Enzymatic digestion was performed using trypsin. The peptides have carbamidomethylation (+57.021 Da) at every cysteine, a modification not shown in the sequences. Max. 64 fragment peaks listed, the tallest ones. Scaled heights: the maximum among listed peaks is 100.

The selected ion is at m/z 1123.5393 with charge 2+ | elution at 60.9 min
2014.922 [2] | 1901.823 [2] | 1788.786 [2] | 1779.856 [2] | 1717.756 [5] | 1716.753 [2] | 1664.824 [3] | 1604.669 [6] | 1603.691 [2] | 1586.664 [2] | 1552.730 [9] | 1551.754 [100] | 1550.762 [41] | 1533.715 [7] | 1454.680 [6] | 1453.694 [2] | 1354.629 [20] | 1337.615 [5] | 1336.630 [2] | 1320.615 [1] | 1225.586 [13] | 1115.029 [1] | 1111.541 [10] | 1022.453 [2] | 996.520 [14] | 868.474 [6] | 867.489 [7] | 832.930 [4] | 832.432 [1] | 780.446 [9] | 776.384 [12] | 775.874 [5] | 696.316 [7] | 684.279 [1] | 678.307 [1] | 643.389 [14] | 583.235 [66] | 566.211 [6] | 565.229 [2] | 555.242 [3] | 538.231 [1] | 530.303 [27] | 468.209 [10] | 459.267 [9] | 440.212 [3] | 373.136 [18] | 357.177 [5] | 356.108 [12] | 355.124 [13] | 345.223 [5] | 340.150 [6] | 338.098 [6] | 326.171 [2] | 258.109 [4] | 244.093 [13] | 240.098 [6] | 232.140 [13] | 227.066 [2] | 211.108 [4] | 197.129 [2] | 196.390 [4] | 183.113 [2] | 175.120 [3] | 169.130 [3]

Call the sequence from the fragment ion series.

Precursor m/z = 1123.5393, charge = 2+, neutral mass = 2245.064 Da.

The y ladder begins at 19.018 (water plus a proton) and is read from the C-terminus:
y1 175.120: +156.102 = R
y2 232.140: +57.020 = G
y3 345.223: +113.083 = L/I
y4 459.267: +114.044 = N
y5 530.303: +71.036 = A
y6 643.389: +113.086 = L/I
y7 780.446: +137.057 = H
y8 867.489: +87.043 = S
y9 996.520: +129.031 = E
y10 1111.541: +115.021 = D
y11 1225.586: +114.045 = N
y12 1354.629: +129.043 = E
y13 1453.694: +99.065 = V
y14 1550.762: +97.068 = P
From the final y ion to the whole peptide (MH+): 695.31 = an open gap

The b ladder begins at 1.007 (a proton) and is read from the N-terminus:
b? 211.108: +210.101 = an open gap
b? 340.150: +129.042 = E
b? 468.209: +128.059 = Q
b? 583.235: +115.026 = D
b? 696.316: +113.081 = L/I
b? 1603.691: +907.375 = an open gap
b? 2014.922: +411.231 = an open gap
The gap from the last b ion to the whole peptide (MH+, less water) is 213.14, which corresponds to perhaps G + R (order unknown)

Result: {210.101}EQDLPVENDESHLANLGR, incomplete where a mass is shown. Leu and Ile weigh the same, so both are written L.

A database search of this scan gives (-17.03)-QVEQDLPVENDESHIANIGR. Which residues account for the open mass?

- (-17.03)-QV: calculated 210.100, observed 210.101
Total: 2245.061 Da calculated, 2245.064 Da from the precursor.

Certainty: 99%
Ions assigned:
y1	175.12
a2	183.11
int PV	197.13
b2	211.11
y2	232.14
int EQ-H2O	240.10
int QD	244.09
int EQ	258.11
int DLP	326.17
b3	340.15
y3	345.22
int EQD-H2O	355.12
int VEQ	357.18
int EQD	373.14
a4	440.21
y4	459.27
b4	468.21
y5	530.30
a5	555.24
b5-H2O	565.23
b5-NH3	566.21
b5	583.24
y6	643.39
b6-H2O	678.31
int PVENDE	684.28
b6	696.32
y14²⁺	775.87
y7	780.45
y15²⁺	832.43
y8	867.49
y9	996.52
y10	1111.54
p-NH3²⁺	1115.03
y11	1225.59
y12-H2O	1336.63
y12-NH3	1337.62
y12	1354.63
y13	1453.69
y14-NH3	1533.72
y14	1550.76
b14-NH3	1586.66
b14	1603.69
b15	1716.75
b15 M+1	1717.76
b17	1901.82
b18	2014.92